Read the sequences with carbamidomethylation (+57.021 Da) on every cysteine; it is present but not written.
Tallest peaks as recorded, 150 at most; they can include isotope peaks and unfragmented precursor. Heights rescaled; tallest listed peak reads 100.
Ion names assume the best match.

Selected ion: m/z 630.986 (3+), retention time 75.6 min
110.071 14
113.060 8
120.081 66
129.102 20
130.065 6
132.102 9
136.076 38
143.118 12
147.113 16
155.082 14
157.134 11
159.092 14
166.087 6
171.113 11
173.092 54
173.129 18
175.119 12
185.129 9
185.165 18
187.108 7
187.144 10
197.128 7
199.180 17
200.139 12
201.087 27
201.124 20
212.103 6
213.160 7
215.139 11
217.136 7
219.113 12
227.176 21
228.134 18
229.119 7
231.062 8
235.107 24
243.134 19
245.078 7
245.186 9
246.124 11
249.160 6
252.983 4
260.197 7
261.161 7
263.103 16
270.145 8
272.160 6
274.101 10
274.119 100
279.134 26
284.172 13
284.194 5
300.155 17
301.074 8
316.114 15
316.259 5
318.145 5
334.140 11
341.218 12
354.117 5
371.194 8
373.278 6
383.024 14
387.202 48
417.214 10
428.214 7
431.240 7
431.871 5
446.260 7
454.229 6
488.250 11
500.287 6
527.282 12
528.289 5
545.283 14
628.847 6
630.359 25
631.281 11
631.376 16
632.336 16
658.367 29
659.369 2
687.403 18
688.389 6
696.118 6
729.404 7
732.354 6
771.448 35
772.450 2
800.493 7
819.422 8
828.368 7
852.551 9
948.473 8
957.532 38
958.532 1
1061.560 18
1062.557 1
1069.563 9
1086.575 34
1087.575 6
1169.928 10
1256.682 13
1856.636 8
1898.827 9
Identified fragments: 110.071 = H immonium, 120.081 = F immonium, 129.102 = y(1)-H2O, 147.113 = y(1), 159.092 = W immonium, 173.092 = a(2), 201.087 = b(2), 272.160 = internal-TGL, 284.172 = y(2), 300.155 = internal-GLE, 316.114 = b(3), 334.140 = internal-DFA, 341.218 = internal-ILN, 431.240 = y(3), 545.283 = y(4), 628.847 = y(10)^2, 658.367 = y(5), 659.369 = y(5) M+1, 771.448 = y(6), 772.450 = y(6) M+1, 957.532 = y(7), 958.532 = y(7) M+1, 1086.575 = y(8), 1087.575 = y(8) M+1, 1256.682 = y(10)
Top candidate: AEDFATGLEWILNFHK
Match confidence: very high
Other candidates: -
Mods: none
Formula: C89H127N21O25
Monoisotopic mass: 1889.9312 Da
Share of listed intensity explained: 33%
Backbone bonds with an ion: 11 of 15
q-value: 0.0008
Termini: one end was not made by the enzyme
Residues whose order the peaks leave open: A1-E2, F4-T6, G7-L8

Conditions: Proteins were proteolysed with trypsin. Instrument = Orbitrap Exploris 480.